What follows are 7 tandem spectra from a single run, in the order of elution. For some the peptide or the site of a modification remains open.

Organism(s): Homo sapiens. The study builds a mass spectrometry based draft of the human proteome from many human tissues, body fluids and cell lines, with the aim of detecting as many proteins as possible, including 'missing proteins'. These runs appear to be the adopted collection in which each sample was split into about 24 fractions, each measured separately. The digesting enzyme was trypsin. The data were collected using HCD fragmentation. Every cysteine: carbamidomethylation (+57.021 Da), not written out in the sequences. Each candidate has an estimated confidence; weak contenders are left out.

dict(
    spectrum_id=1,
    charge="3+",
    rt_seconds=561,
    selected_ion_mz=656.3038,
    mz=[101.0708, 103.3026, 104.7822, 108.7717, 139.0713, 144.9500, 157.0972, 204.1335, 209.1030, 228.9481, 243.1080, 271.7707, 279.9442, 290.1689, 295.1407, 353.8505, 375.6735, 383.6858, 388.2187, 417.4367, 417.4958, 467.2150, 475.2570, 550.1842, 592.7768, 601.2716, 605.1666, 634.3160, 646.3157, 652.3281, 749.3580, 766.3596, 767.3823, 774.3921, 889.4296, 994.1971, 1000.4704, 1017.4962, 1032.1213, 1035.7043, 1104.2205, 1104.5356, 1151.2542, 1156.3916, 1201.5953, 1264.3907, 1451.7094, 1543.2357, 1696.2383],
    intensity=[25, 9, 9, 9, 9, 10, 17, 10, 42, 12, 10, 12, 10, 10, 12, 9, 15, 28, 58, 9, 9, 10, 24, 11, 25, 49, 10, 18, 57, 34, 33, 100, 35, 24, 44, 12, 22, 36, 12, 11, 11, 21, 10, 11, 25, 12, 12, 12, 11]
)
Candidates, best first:
#1 AHRGTQ(deam)NPSQDQGNSPSGK [more likely than not, 65%]
#2 AHRGTQN(deam)PSQDQGNSPSGK [less likely, 25%]
Too few site-determining ions to place the modification firmly.
Identified fragments under the best match: 204.1335 [y2], 388.2187 [y4], 475.2570 [y5], 646.3157 [y7], 601.2716 [y12++], 209.1030 [b2], 652.3281 [b6], 766.3596 [b7], 383.6858 [b7++], 634.3160 [b6-H2O], 467.2150 [b9-NH3++], 101.0708 [imm(Q)]

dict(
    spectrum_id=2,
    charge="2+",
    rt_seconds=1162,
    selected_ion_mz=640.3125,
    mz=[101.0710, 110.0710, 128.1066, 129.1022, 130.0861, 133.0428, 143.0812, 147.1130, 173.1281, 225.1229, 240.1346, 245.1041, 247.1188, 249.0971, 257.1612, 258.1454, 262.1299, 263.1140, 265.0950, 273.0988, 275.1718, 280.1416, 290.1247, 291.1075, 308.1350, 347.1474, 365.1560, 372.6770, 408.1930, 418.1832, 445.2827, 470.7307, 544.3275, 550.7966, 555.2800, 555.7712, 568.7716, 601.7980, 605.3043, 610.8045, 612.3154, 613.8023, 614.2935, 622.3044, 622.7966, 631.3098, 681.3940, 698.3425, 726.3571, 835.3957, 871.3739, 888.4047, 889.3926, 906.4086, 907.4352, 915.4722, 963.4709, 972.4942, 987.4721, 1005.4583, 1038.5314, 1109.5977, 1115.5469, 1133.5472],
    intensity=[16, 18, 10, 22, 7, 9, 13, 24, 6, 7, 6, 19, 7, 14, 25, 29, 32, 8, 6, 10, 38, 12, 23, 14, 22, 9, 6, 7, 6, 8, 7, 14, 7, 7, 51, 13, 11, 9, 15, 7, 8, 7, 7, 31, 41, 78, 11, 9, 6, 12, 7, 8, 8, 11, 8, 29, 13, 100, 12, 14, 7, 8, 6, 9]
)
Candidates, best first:
#1 (ac)-QHGPNVCAVQK [almost certain, 99%]
PTMs: acetylation on the N-terminus
Elemental formula: C53H86N18O17S
Share of listed intensity explained: 57%
Backbone bonds with an ion: 7 of 10
Identified fragments: 147.1130 [y1], 275.1718 [y2], 605.3043 [y5], 915.4722 [y8], 972.4942 [y9], 555.2800 [y10++], 308.1350 [b2], 365.1560 [b3], 418.1832 [b7++], 1005.4583 [b9], 129.1022 [y1-H2O], 130.0861 [y1-NH3], 257.1612 [y2-H2O], 258.1454 [y2-NH3], 290.1247 [b2-H2O], 291.1075 [b2-NH3], 347.1474 [b3-H2O], 143.0812 [a1], 280.1416 [a2], 631.3098 [p-H2O++], 101.0710 [imm(Q)], 110.0710 [imm(H)], 133.0428 [imm(C(cam))]

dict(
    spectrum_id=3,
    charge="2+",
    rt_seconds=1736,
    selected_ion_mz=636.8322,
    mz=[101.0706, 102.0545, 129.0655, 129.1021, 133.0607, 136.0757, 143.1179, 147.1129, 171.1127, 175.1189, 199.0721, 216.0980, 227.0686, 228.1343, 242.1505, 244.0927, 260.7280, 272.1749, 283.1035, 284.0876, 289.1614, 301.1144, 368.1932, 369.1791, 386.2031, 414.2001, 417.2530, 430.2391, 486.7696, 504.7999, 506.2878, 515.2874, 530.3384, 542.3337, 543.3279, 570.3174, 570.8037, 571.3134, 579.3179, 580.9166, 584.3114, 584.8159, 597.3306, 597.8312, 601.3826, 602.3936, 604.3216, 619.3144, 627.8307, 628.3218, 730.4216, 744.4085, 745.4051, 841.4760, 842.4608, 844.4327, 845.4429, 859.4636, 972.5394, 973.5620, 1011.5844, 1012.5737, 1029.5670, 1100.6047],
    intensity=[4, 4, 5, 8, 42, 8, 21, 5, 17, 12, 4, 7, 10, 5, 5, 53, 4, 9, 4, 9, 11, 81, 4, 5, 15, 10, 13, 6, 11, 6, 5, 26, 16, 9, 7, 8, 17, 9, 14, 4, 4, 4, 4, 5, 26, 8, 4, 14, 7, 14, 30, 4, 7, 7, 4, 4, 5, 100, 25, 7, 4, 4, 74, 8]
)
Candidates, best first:
#1 N(deam)QGIEEALKNR [highly likely, 90%]
#2 NQ(deam)GIEEALKNR [less likely, 5%]
Too few site-determining ions to place the modification firmly.
PTMs: deamidation on N1
Elemental formula: C52H89N17O20
Share of listed intensity explained: 72%
Backbone bonds with an ion: 10 of 10
Identified fragments under the best match: 175.1189 [y1], 289.1614 [y2], 417.2530 [y3], 530.3384 [y4], 601.3826 [y5], 730.4216 [y6], 859.4636 [y7], 430.2391 [y7++], 972.5394 [y8], 1029.5670 [y9], 515.2874 [y9++], 579.3179 [y10++], 244.0927 [b2], 301.1144 [b3], 414.2001 [b4], 506.2878 [y9-H2O++], 570.3174 [y10-H2O++], 570.8037 [y10-NH3++], 227.0686 [b2-NH3], 283.1035 [b3-H2O], 284.0876 [b3-NH3], 216.0980 [a2], 386.2031 [a4], 627.8307 [p-H2O++], 628.3218 [p-NH3++], 143.1179 [internal-GI-CO], 171.1127 [internal-GI], 101.0706 [imm(Q)], 102.0545 [imm(E)]

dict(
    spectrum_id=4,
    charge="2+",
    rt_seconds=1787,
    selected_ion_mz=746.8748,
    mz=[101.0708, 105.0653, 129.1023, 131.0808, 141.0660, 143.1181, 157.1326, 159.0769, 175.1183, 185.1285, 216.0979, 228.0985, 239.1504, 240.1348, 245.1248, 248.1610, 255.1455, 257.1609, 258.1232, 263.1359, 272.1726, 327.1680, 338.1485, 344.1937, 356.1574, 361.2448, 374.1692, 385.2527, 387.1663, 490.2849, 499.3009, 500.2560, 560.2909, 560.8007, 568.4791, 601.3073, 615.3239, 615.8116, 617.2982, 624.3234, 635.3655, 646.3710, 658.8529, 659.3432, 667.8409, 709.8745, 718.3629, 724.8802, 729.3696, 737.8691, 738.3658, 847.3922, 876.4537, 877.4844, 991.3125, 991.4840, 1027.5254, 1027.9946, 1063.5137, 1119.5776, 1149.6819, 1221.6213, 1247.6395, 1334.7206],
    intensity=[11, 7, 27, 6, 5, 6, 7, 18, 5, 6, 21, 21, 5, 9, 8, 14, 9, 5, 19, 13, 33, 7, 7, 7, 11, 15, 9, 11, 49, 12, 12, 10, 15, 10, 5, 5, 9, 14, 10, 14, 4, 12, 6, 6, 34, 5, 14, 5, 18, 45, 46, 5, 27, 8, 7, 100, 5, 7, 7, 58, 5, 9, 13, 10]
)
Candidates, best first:
#1 GTSQKDETFNLPR [almost certain, 99%]
PTMs: none
Elemental formula: C63H101N19O23
Share of listed intensity explained: 64%
Backbone bonds with an ion: 11 of 12
Identified fragments: 175.1183 [y1], 272.1726 [y2], 385.2527 [y3], 499.3009 [y4], 646.3710 [y5], 876.4537 [y7], 991.4840 [y8], 1119.5776 [y9], 560.2909 [y9++], 1247.6395 [y10], 624.3234 [y10++], 667.8409 [y11++], 718.3629 [y12++], 159.0769 [b2], 374.1692 [b4], 617.2982 [b6], 847.3922 [b8], 255.1455 [y2-NH3], 615.3239 [y10-H2O++], 615.8116 [y10-NH3++], 141.0660 [b2-H2O], 228.0985 [b3-H2O], 356.1574 [b4-H2O], 131.0808 [a2], 737.8691 [p-H2O++], 738.3658 [p-NH3++], 216.0979 [internal-SQ], 257.1609 [internal-QK], 344.1937 [internal-SQK], 101.0708 [imm(Q)]

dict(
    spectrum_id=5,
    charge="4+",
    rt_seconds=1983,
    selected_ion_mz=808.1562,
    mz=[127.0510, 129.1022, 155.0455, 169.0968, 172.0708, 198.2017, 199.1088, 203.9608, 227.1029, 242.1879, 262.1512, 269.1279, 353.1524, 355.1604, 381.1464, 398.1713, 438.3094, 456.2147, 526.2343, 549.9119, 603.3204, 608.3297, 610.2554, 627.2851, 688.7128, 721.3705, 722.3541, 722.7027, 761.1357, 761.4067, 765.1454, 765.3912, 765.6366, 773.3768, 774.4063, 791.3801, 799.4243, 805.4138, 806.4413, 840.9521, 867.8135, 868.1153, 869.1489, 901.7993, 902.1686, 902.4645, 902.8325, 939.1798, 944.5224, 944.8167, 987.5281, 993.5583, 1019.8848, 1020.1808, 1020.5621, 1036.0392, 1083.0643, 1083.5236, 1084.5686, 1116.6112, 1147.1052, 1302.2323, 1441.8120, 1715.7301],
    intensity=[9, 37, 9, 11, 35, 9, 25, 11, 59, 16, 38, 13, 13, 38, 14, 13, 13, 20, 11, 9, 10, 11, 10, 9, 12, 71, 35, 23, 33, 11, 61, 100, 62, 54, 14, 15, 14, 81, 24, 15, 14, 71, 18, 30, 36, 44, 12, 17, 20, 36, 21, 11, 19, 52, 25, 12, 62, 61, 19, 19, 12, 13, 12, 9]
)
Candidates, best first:
#1 GNPEQTPVLKPEEEAPAPEVGASKPEGIDSR with an M+1 precursor [highly likely, 90%]
PTMs: none
Elemental formula: C138H222N38O51
Share of listed intensity explained: 46%
Backbone bonds with an ion: 11 of 30
Identified fragments: 262.1512 [y2], 773.3768 [y7], 608.3297 [y12++], 721.3705 [y14++], 805.4138 [y16++], 722.3541 [y21+++], 868.1153 [y25+++], 901.7993 [y26+++], 765.1454 [y29++++], 172.0708 [b2], 269.1279 [b3], 398.1713 [b4], 526.2343 [b5], 627.2851 [b6], 155.0455 [b2-NH3], 381.1464 [b4-NH3], 610.2554 [b6-NH3], 355.1604 [internal-PEQ], 438.3094 [internal-PVLK], 765.3912 [y29++++ iso1], 765.6366 [y29++++ iso2]

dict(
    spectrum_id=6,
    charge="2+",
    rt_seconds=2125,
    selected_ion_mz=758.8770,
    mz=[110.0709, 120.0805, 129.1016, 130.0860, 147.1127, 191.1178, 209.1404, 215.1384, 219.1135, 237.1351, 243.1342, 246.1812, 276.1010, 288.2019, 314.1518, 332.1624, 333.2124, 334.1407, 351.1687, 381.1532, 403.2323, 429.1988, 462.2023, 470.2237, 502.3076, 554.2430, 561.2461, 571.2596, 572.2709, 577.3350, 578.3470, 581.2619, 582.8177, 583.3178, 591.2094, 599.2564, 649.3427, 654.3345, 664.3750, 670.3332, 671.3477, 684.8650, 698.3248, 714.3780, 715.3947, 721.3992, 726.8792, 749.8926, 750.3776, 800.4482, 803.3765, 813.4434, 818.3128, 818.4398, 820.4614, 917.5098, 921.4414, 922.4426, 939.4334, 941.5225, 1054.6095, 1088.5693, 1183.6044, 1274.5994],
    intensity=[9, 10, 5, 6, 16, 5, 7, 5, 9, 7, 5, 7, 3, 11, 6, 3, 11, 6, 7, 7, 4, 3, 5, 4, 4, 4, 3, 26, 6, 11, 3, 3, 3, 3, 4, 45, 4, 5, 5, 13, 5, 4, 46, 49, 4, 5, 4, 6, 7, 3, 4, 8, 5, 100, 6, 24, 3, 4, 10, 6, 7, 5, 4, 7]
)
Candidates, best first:
#1 FADQHVPGSPFSVK with an M+1 precursor [highly likely, 90%]
PTMs: none
Elemental formula: C70H102N18O20
Share of listed intensity explained: 66%
Backbone bonds with an ion: 11 of 13
Identified fragments: 147.1127 [y1], 246.1812 [y2], 333.2124 [y3], 577.3350 [y5], 664.3750 [y6], 721.3992 [y7], 818.4398 [y8], 917.5098 [y9], 219.1135 [b2], 334.1407 [b3], 462.2023 [b4], 599.2564 [b5], 698.3248 [b6], 939.4334 [b9], 470.2237 [b9++], 129.1016 [y1-H2O], 130.0860 [y1-NH3], 582.8177 [y11-H2O++], 191.1178 [a2], 571.2596 [a5], 670.3332 [a6], 209.1404 [internal-HV-CO], 237.1351 [internal-HV], 314.1518 [internal-SPF-H2O], 332.1624 [internal-SPF], 381.1532 [internal-DQH], 110.0709 [imm(H)], 120.0805 [imm(F)], 583.3178 [y11-H2O++ iso1]

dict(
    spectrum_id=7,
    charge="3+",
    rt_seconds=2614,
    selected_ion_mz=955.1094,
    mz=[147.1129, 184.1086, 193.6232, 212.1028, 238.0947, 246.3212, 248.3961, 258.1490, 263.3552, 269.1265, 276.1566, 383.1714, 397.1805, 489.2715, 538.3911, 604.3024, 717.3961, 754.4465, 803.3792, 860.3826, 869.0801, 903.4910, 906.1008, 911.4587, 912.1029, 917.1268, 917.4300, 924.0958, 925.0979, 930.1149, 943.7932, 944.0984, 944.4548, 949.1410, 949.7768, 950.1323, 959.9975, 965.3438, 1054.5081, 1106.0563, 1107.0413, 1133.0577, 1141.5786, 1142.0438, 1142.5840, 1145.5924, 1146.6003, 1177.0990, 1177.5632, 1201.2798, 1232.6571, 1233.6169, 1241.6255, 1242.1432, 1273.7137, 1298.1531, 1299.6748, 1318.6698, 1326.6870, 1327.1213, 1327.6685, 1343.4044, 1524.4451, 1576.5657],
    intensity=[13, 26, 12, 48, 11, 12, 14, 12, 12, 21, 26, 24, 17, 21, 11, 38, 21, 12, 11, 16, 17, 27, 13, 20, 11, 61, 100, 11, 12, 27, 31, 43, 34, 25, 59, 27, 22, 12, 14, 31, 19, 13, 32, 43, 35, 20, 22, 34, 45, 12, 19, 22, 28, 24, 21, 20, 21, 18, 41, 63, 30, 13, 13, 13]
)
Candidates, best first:
#1 NPGNQAAYEHFETMKNQWIDNVEK [highly likely, 90%]
PTMs: none
Elemental formula: C125H183N35O41S
Share of listed intensity explained: 16%
Backbone bonds with an ion: 8 of 23
Identified fragments: 147.1129 [y1], 276.1566 [y2], 489.2715 [y4], 604.3024 [y5], 717.3961 [y6], 212.1028 [b2], 269.1265 [b3], 383.1714 [b4], 258.1490 [y2-H2O], 184.1086 [a2]